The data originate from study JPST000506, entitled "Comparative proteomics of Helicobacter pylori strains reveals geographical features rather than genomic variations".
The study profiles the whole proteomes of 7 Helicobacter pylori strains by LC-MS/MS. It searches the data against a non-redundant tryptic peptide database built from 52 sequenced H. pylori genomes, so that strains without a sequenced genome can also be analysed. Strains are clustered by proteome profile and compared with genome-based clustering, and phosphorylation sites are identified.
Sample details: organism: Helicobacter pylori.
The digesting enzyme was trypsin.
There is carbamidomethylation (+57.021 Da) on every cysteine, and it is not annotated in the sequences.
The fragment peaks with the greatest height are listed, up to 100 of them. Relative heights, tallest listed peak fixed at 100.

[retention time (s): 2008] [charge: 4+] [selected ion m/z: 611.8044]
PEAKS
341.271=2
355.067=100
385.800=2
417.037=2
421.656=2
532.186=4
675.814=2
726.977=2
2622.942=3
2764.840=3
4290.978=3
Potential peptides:
- NANFNM[Oxidation]GLLIGYQHYFGANKR 60%
- something unlisted 40%
Peaks accounted for: none made